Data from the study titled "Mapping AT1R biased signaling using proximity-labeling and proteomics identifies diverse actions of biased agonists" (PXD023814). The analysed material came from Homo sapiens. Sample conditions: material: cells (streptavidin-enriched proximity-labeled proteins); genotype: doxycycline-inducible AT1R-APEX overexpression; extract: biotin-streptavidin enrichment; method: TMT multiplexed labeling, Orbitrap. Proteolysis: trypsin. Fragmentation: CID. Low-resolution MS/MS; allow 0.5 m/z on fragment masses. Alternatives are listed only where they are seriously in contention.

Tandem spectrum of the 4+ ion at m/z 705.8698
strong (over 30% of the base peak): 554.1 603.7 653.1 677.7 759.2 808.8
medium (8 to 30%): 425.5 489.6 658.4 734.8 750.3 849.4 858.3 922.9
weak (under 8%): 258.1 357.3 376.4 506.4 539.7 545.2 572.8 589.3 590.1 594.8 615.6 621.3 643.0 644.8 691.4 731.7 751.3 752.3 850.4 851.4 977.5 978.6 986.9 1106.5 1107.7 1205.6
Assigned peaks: 759.2 y13++; 808.8 y14++; 603.7 y11++; 653.1 b9++; 554.1 b7++; 677.7 y12++; 858.3 y15++; 922.9 y16++; 849.4 b5; 658.4 y17+++; 750.3 b4; 489.6 b6++; 425.5 b5++; 986.9 y17++; 1106.5 b7; 850.4 b5 iso1; 751.3 b4 iso1; 977.5 b6; 615.6 y16+++; 621.3 b3
Best match: (tmt)-LYDEVQEVVYFPAVVHDNLGER
ID confidence: 0.90
Runners-up: none found
Modified residues: a TMT 6/10/11-plex tag on the N-terminus
Chemical formula: C126[13C]4H195N30[15N]O39
Calculated mass: 2819.4333 Da
Error: +5.9 ppm
Bonds covered: 9 of 21
Observed mass: 2819.450 Da
Order not fixed by the main ion series: L1-D3, P12-R22